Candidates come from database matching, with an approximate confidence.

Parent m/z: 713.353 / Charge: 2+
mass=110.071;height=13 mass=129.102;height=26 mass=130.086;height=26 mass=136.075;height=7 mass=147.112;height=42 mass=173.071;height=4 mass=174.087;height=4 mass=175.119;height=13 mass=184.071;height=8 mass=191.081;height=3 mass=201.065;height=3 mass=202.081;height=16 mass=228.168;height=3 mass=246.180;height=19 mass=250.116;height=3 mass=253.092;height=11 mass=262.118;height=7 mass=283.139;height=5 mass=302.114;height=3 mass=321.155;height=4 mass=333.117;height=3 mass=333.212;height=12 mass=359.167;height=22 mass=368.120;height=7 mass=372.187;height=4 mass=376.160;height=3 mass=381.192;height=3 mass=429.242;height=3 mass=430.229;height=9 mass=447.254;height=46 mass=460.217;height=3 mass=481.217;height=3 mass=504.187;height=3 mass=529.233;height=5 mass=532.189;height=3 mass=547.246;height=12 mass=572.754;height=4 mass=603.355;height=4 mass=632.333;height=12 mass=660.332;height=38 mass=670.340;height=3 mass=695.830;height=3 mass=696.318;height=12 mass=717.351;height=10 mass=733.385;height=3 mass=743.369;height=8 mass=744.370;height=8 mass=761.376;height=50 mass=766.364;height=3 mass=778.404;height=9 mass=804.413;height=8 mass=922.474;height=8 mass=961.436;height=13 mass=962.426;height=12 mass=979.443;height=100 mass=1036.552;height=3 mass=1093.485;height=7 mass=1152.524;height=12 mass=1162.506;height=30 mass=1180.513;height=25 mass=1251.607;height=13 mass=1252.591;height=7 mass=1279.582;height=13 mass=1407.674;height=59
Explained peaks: 147.112 is y1, 246.180 is y2, 333.212 is y3, 447.254 is y4, 766.364 is y6, 359.167 is b3, 460.217 is b4, 547.246 is b5, 660.332 is b6, 761.376 is b7, 381.192 is b7²⁺, 979.443 is b8, 1093.485 is b9, 1180.513 is b10, 1279.582 is b11, 129.102 is y1-H2O, 130.086 is y1-NH3, 228.168 is y2-H2O, 429.242 is y4-H2O, 430.229 is y4-NH3, 529.233 is b5-H2O, 743.369 is b7-H2O, 372.187 is b7-H2O²⁺, 961.436 is b8-H2O, 962.426 is b8-NH3, 481.217 is b8-H2O²⁺, 1162.506 is b10-H2O, 632.333 is a6, 733.385 is a7, 1152.524 is a10, 174.087 is internal-NS-CO, 184.071 is internal-NS-H2O, 202.081 is internal-NS, 333.117 is internal-W(+31.99)N
Match: RSDTSLTW(+31.99)NSVK - highly likely
Mods: dioxidation on W8; Molecular formula: C59H96N18O23; Explained intensity: 71%; Measured neutral mass: 1424.691 Da; Order not shown by the fragments: R1-D3

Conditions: Sample origin: Homo sapiens. Sample details: strain: peripheral blood mononuclear cells; material: whole cell lysate; extract: affinity pull-down on immobilised UNC0965 (biotinylated UNC0638). Digested with trypsin. MS/MS acquired on Q Exactive. Charge deconvolution was applied to those fragments whose charge was readable.